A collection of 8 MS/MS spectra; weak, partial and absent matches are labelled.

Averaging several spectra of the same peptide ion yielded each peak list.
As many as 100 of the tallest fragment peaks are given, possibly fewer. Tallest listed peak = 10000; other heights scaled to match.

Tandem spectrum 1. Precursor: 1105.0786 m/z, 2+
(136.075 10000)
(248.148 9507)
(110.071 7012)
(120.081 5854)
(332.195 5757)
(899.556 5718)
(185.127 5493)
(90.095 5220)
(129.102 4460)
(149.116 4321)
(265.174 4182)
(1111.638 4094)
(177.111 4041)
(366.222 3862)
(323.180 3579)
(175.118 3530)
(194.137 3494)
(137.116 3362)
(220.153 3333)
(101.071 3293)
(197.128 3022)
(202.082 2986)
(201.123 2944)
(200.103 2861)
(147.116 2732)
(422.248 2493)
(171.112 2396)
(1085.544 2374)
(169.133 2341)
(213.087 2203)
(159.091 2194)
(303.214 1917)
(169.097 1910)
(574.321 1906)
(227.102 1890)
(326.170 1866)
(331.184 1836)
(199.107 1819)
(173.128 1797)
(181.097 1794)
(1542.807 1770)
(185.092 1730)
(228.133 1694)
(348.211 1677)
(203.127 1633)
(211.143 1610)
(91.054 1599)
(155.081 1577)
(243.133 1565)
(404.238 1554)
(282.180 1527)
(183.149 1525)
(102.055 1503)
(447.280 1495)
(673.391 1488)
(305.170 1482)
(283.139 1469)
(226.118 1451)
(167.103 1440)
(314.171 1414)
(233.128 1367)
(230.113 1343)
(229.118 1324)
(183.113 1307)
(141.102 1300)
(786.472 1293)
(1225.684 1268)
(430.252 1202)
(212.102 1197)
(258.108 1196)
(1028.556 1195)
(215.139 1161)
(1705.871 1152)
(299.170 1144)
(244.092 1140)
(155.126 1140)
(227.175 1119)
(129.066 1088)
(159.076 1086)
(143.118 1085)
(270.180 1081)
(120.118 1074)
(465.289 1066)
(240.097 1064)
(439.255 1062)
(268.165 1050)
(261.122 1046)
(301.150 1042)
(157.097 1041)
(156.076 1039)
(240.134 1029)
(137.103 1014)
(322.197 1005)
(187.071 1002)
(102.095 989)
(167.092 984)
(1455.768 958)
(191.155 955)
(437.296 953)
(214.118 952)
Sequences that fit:
- AK(+57.02)TVYSTENPDLLVLEFR(+57.02): 0.50
- ELAESEGAIERKLSYTGEVK: 0.10
More than one peptide fits the precursor and some of the fragments.
Assigned peaks for the leading candidate:
m/z 240.134: b2-NH3
m/z 439.255: b4-H2O
m/z 102.055: Imm-E
m/z 120.081: Imm-F
m/z 136.075: Imm-Y

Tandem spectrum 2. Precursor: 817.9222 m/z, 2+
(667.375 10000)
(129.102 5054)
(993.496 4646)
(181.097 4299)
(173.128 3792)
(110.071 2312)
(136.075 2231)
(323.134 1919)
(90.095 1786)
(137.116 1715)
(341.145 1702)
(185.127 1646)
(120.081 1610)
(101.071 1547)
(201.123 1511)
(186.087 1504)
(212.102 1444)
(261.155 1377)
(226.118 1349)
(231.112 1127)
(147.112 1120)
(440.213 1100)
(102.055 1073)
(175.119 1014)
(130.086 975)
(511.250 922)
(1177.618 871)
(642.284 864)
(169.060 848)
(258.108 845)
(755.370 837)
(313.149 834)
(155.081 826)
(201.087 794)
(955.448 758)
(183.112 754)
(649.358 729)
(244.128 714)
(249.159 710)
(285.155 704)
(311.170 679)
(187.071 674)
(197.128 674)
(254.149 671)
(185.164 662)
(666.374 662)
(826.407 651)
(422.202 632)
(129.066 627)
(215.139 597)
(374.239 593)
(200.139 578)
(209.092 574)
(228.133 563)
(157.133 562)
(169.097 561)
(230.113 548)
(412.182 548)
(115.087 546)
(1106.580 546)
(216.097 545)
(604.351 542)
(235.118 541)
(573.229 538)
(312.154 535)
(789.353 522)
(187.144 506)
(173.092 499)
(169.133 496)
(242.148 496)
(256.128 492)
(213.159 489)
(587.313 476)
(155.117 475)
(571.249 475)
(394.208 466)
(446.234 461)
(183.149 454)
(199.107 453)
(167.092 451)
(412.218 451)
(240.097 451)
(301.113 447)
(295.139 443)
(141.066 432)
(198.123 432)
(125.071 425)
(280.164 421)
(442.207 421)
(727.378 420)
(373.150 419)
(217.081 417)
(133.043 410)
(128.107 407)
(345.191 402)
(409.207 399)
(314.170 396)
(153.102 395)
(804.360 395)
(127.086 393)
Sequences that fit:
- EGATVAIPNDPTNLGR(+10.01): 0.99
Assigned peaks:
m/z 185.127: y1 +R(+10.01)
m/z 242.148: y2 +G
m/z 667.375: y6
m/z 993.496: y9 +PND
m/z 1106.580: y10 +I
m/z 1177.618: y11 +A
m/z 187.071: b2 +EG
m/z 258.108: b3 +A
m/z 649.358: y6-H2O
m/z 169.060: b2-H2O
m/z 240.097: b3-H2O
m/z 341.145: b4-H2O
m/z 440.213: b5-H2O
m/z 511.250: b6-H2O
m/z 102.055: a1
m/z 230.113: a3
m/z 285.155: internal NLG
m/z 295.139: internal PTN-H2O
m/z 313.149: internal PTN

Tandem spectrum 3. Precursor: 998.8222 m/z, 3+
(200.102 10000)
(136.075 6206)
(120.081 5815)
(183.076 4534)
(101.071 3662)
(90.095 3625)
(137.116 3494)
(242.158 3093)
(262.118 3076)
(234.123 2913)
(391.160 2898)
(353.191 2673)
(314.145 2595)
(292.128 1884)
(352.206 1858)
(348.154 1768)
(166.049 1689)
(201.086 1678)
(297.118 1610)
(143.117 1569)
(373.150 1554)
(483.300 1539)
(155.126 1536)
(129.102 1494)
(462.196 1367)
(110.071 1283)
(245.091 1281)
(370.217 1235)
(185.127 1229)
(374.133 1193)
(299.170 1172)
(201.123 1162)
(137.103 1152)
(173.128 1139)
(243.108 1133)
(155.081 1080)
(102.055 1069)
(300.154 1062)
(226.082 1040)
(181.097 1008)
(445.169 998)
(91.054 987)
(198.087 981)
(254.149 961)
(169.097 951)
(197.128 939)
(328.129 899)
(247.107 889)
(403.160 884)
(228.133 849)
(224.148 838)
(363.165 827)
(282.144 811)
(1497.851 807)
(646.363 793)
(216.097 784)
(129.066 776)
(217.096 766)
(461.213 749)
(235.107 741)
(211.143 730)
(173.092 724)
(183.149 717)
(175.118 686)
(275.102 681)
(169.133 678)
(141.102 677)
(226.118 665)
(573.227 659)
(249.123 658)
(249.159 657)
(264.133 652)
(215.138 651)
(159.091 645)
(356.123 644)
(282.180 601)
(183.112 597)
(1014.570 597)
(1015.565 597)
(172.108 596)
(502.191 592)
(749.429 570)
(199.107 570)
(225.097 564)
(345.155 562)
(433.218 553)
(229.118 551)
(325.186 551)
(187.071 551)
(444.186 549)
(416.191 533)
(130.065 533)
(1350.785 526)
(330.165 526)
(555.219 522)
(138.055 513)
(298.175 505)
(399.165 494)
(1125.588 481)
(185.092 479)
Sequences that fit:
- AQNFEAVAQ(+0.98)YQ(+0.98)FDFGLRPSLAYLQSK(+0.98): 0.15
- AQNFEAVAQYQ(+0.98)FDFGLRPSLAYLQ(+0.98)SK(+0.98): 0.15
- AQNFEAVAQ(+0.98)YQFDFGLRPSLAYLQ(+0.98)SK(+0.98): 0.15
The fragments leave the site open.
Assigned peaks for the leading candidate:
m/z 200.102: b2 +AQ
m/z 314.145: b3 +N
m/z 461.213: b4 +F
m/z 173.092: y3-H2O^2
m/z 183.076: b2-NH3
m/z 297.118: b3-NH3
m/z 444.186: b4-NH3
m/z 573.227: b5-NH3
m/z 172.108: a2
m/z 433.218: a4
m/z 282.144: internal EAV-H2O
m/z 298.175: internal PSL
m/z 300.154: internal EAV
m/z 348.154: internal FEA
m/z 373.150: internal NFE-H2O
m/z 391.160: internal NFE
m/z 462.196: internal NFEA
m/z 101.071: Imm-Q
m/z 102.055: Imm-E
m/z 120.081: Imm-F
m/z 136.075: Imm-Y

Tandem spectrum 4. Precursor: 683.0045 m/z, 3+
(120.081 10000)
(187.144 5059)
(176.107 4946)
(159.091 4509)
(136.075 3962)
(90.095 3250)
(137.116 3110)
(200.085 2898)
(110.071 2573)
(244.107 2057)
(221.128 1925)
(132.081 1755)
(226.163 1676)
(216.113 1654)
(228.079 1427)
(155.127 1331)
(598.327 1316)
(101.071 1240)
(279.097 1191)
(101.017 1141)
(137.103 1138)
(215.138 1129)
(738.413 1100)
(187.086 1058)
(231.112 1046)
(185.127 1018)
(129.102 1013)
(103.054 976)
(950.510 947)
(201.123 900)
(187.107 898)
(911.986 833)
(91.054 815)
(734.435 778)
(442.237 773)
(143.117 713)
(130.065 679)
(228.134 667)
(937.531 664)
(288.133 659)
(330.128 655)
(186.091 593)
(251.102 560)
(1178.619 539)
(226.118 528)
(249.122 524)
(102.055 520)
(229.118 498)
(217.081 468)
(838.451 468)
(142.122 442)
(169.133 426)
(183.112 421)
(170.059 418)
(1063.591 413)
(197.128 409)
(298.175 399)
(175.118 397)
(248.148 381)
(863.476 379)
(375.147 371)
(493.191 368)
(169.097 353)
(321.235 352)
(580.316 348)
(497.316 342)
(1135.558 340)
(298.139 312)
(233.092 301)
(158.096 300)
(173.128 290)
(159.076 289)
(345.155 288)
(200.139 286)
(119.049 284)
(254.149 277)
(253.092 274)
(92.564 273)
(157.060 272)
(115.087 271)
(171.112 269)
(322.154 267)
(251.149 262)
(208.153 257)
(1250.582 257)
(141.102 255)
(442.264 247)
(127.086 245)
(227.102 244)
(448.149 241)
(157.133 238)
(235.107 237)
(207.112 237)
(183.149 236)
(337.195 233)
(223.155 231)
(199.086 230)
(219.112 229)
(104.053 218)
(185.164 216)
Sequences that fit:
- FTGWYDVDLSEK(+8.01)GVSEAK(+8.01): 0.99
Assigned peaks:
m/z 155.127: y1 +K(+8.01)
m/z 226.163: y2 +A
m/z 442.237: y4 +SE
m/z 598.327: y6 +GV
m/z 734.435: y7 +K(+8.01)
m/z 863.476: y8 +E
m/z 950.510: y9 +S
m/z 1063.591: y10 +L
m/z 1178.619: y11 +D
m/z 249.122: b2 +FT
m/z 137.116: y1-H2O
m/z 208.153: y2-H2O
m/z 337.195: y3-H2O
m/z 580.316: y6-H2O
m/z 231.112: b2-H2O
m/z 288.133: b3-H2O
m/z 221.128: a2
m/z 330.128: internal DVD
m/z 345.155: internal TGW
m/z 493.191: internal YDVD
m/z 102.055: Imm-E
m/z 120.081: Imm-F
m/z 136.075: Imm-Y
m/z 159.091: Imm-W

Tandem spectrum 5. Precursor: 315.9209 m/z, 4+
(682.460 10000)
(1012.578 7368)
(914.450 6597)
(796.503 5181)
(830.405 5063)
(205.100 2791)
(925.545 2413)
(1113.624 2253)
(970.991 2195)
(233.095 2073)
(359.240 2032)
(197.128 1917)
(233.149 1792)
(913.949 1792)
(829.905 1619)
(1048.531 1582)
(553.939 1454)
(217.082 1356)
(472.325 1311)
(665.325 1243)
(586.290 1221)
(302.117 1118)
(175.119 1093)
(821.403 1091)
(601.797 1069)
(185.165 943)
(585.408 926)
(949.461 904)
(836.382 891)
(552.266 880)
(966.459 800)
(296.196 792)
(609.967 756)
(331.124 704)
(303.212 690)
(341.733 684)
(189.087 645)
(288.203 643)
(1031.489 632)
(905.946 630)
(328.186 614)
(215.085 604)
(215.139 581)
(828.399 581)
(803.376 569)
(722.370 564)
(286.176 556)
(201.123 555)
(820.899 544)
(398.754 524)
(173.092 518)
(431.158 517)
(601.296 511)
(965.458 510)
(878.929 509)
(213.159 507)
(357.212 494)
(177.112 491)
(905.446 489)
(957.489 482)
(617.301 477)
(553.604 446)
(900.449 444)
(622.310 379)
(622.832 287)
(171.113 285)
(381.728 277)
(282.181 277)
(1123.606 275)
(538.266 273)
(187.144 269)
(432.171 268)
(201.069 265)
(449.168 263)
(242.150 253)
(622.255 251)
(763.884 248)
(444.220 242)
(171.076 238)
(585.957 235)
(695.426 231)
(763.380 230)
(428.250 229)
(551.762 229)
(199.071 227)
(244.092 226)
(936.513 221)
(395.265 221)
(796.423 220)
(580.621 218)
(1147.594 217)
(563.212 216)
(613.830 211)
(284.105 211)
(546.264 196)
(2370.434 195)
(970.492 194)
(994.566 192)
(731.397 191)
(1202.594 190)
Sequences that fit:
- M(+15.99)TSENPLLALR: 0.80
- MTSENP(+15.99)LLALR: 0.20
The fragments leave the site open.
Assigned peaks for the leading candidate:
m/z 175.119: y1 +R
m/z 288.203: y2 +L
m/z 359.240: y3 +A
m/z 472.325: y4 +L
m/z 585.408: y5 +L
m/z 682.460: y6 +P
m/z 341.733: y6^2
m/z 796.503: y7 +N
m/z 398.754: y7^2
m/z 925.545: y8 +E
m/z 1012.578: y9 +S
m/z 1113.624: y10 +T
m/z 994.566: y9-H2O
m/z 331.124: internal SEN
m/z 395.265: internal PLLA
m/z 432.171: internal TSEN

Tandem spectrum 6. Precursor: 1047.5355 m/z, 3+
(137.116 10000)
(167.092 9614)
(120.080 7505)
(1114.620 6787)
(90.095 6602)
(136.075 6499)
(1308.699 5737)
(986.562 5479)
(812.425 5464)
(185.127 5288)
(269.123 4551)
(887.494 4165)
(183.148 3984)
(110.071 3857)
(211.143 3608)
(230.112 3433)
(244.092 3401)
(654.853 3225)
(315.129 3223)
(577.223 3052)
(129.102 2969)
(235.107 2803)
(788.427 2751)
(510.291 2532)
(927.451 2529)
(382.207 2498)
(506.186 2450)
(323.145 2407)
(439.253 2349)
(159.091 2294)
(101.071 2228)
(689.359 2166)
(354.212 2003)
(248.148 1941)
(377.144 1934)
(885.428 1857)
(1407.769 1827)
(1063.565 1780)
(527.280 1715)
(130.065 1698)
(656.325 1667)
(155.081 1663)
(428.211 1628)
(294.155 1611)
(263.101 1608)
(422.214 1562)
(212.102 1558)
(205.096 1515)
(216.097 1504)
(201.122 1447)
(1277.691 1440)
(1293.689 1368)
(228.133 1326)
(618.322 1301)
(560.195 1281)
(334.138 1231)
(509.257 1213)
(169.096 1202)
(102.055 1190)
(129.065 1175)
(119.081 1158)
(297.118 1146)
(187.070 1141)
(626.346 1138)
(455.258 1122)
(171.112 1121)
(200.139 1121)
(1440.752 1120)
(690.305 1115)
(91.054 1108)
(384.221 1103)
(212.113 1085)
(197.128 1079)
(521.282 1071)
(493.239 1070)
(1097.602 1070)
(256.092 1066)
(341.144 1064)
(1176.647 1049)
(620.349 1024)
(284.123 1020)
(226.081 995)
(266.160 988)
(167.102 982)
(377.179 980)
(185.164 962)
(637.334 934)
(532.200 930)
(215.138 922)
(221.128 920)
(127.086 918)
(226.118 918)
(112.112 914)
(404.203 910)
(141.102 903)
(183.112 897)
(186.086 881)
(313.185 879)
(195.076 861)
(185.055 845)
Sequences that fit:
- FGEKWTQPGNIVTNGAYTLK(+8.01)DWVVNER(+10.01): 0.90
Assigned peaks:
m/z 185.127: y1 +R(+10.01)
m/z 428.211: y3 +NE
m/z 527.280: y4 +V
m/z 626.346: y5 +V
m/z 812.425: y6 +W
m/z 927.451: y7 +D
m/z 1063.565: y8 +K(+8.01)
m/z 1176.647: y9 +L
m/z 1277.691: y10 +T
m/z 1440.752: y11 +Y
m/z 205.096: b2 +FG
m/z 334.138: b3 +E
m/z 101.071: Imm-Q
m/z 102.055: Imm-E
m/z 120.080: Imm-F
m/z 136.075: Imm-Y
m/z 159.091: Imm-W

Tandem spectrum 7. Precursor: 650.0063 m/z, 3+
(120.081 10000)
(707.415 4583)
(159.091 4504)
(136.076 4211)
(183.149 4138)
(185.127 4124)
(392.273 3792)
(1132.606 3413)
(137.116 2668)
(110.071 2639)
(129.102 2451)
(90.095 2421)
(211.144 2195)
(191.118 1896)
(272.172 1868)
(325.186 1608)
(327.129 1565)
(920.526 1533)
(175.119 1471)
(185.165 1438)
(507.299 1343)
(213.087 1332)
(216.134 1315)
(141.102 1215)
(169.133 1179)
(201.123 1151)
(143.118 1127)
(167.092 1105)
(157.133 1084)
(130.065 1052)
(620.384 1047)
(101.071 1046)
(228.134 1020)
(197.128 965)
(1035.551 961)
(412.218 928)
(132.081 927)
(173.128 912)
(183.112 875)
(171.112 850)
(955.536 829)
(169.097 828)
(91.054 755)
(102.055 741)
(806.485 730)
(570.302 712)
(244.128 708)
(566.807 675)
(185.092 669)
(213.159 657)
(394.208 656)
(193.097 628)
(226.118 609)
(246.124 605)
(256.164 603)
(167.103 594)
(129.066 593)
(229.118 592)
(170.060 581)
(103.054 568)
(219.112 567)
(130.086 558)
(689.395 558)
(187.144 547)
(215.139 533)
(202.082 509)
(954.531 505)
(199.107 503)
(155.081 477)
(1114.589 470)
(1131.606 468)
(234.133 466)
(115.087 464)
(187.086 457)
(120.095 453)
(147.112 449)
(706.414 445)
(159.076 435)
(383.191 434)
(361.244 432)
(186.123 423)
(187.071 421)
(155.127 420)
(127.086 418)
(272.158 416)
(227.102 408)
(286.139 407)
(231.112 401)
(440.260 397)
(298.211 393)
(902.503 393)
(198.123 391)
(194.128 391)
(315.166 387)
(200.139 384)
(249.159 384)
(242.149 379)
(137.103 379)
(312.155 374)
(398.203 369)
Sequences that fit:
- FAPLNSWPDNVSLDK(+8.01)AR(+10.01): 0.99
Assigned peaks:
m/z 185.127: y1 +R(+10.01)
m/z 256.164: y2 +A
m/z 392.273: y3 +K(+8.01)
m/z 507.299: y4 +D
m/z 620.384: y5 +L
m/z 707.415: y6 +S
m/z 806.485: y7 +V
m/z 920.526: y8 +N
m/z 1035.551: y9 +D
m/z 1132.606: y10 +P
m/z 566.807: y10^2
m/z 219.112: b2 +FA
m/z 1114.589: y10-H2O
m/z 191.118: a2
m/z 315.166: internal LNS
m/z 325.186: internal PLN
m/z 327.129: internal PDN
m/z 412.218: internal PLNS
m/z 120.081: Imm-F
m/z 159.091: Imm-W

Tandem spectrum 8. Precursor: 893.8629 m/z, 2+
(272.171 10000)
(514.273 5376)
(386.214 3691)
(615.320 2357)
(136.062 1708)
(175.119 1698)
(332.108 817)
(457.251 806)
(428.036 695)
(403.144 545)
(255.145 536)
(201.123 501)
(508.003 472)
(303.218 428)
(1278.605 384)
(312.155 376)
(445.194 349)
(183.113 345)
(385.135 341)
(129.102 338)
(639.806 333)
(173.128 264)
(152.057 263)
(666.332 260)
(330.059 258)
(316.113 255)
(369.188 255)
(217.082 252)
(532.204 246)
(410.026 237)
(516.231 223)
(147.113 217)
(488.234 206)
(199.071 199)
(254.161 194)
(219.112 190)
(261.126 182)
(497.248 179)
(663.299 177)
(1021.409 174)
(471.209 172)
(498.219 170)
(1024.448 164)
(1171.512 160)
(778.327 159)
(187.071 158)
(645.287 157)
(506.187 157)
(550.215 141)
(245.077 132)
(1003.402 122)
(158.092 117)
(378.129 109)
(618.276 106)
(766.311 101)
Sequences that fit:
- LSEDAFDDQC(+47.98)TGANPR: 0.99
Assigned peaks:
m/z 175.119: y1 +R
m/z 272.171: y2 +P
m/z 386.214: y3 +N
m/z 457.251: y4 +A
m/z 514.273: y5 +G
m/z 615.320: y6 +T
m/z 766.311: y7 +C(+47.98)
m/z 201.123: b2 +LS
m/z 445.194: b4 +ED
m/z 516.231: b5 +A
m/z 663.299: b6 +F
m/z 778.327: b7 +D
m/z 1021.409: b9 +DQ
m/z 158.092: y1-NH3
m/z 254.161: y2-H2O
m/z 255.145: y2-NH3
m/z 369.188: y3-NH3
m/z 497.248: y5-NH3
m/z 183.113: b2-H2O
m/z 312.155: b3-H2O
m/z 498.219: b5-H2O
m/z 645.287: b6-H2O
m/z 1003.402: b9-H2O
m/z 173.128: a2
m/z 488.234: a5
m/z 187.071: internal DA
m/z 199.071: internal SE-H2O
m/z 217.082: internal SE
m/z 219.112: internal AF
m/z 245.077: internal ED
m/z 316.113: internal EDA
m/z 332.108: internal SED
m/z 378.129: internal FDD
m/z 403.144: internal SEDA
m/z 506.187: internal FDDQ

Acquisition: Sample origin: Escherichia coli. Fragmentation was done with HCD.